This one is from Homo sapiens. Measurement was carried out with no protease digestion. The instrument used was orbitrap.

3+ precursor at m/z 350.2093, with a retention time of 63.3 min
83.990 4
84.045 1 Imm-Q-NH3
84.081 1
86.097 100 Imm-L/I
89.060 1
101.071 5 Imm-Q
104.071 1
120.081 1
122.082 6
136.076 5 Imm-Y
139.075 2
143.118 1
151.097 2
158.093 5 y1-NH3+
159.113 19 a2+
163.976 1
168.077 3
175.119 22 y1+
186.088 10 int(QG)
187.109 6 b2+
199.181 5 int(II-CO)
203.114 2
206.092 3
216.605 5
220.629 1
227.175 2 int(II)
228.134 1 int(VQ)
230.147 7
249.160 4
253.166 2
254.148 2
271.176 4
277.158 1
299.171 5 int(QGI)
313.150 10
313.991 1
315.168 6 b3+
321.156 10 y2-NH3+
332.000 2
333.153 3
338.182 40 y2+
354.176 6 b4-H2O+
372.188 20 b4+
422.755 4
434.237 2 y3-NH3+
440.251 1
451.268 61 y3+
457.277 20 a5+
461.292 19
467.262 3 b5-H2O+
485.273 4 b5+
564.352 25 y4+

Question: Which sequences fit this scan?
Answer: SVQGIIIYR
Probability correct: 0.99

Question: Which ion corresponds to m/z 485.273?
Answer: m/z 485.273 is labelled b5+, which refers to the first 5 residues (SVQGI), charge 1+.